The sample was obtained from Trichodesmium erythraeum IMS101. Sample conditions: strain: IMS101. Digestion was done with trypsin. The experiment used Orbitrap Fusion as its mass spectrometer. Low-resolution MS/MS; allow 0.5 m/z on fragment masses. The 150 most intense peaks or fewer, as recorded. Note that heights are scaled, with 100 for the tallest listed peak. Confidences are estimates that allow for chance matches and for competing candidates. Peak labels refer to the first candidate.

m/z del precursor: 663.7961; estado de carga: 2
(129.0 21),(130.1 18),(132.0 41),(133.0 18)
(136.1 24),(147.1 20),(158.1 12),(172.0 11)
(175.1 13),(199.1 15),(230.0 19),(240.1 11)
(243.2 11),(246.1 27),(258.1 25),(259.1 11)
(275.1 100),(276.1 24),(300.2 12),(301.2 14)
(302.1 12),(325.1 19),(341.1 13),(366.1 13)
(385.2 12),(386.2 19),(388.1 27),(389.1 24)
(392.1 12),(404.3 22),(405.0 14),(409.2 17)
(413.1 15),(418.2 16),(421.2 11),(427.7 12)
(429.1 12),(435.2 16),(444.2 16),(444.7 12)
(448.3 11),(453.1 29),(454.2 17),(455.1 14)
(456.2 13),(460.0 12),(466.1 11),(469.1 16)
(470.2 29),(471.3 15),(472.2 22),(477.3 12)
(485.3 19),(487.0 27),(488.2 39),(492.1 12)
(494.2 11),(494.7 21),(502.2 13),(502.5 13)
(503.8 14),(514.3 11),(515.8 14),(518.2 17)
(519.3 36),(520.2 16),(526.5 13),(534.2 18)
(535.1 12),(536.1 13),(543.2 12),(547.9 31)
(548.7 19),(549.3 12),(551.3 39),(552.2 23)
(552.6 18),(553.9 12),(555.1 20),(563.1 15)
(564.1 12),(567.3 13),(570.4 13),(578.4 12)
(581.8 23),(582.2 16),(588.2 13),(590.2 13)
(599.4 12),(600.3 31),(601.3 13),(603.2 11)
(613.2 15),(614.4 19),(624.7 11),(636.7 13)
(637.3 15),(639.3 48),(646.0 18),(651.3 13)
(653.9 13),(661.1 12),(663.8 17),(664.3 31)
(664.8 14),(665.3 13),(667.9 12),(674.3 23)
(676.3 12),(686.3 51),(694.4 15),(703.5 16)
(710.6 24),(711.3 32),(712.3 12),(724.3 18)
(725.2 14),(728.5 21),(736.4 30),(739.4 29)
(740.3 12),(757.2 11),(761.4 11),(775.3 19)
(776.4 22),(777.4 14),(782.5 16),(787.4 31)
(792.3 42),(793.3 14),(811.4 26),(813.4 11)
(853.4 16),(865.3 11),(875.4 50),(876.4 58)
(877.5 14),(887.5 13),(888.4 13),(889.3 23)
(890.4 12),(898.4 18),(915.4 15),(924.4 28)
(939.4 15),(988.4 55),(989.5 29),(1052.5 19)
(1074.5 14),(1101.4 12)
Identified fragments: 147.1 y1, 275.1 y2, 404.3 y3, 551.3 y4, 792.3 y6, 939.4 y7, 1052.5 y8, 388.1 b3, 535.1 b4, 776.4 b6, 386.2 y3-H2O, 534.2 y4-NH3, 258.1 b2-NH3 or y2-NH3, 777.4 b6 M+1, 793.3 y6 M+1
Peptide matches:
- NC[Carbamidomethyl]LM[Oxidation]QLM[Oxidation]EQK (prob. 99%)
Mods: carbamidomethylation on C2, oxidation on M4 and oxidation on M7
Elemental formula: C52H91N15O19S3
Mass error: -0.1 ppm
Intensity explained: 14%
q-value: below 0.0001
From protein: Glycosyl transferase, group 1 (Tery_1099, Q116W0)
Protein's organism: Trichodesmium erythraeum